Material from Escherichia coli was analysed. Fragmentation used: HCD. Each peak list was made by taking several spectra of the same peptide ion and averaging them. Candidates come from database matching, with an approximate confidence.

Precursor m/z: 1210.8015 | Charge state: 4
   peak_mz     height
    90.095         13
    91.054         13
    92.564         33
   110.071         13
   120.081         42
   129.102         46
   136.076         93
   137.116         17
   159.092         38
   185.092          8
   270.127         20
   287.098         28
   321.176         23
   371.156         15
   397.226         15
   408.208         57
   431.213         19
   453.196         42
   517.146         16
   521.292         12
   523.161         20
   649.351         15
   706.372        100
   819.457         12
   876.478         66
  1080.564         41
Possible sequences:
#1 N[Deamidated]GNPSGEGFTSGVTNN[Deamidated]GRDALRQN[Deamidated]GDGVGGSITYDYEGFGIGGAISSSK	0.30
#2 NGN[Deamidated]PSGEGFTSGVTNN[Deamidated]GRDALRQN[Deamidated]GDGVGGSITYDYEGFGIGGAISSSK	0.10
#3 N[Deamidated]GNPSGEGFTSGVTN[Deamidated]NGRDALRQN[Deamidated]GDGVGGSITYDYEGFGIGGAISSSK	0.05
#4 N[Deamidated]GNPSGEGFTSGVTN[Deamidated]N[Deamidated]GRDALRQNGDGVGGSITYDYEGFGIGGAISSSK	0.05
These differ only in where the modification sits.
Peak labels (best match): 321.176 [y3], 408.208 [y4], 521.292 [y5], 649.351 [y7], 706.372 [y8], 819.457 [y9], 876.478 [y10], 1080.564 [y12], 287.098 [b3], 129.102 [y1-H2O], 185.092 [int. PS], 371.156 [int. PSGE], 120.081 [imm. F], 136.076 [imm. Y]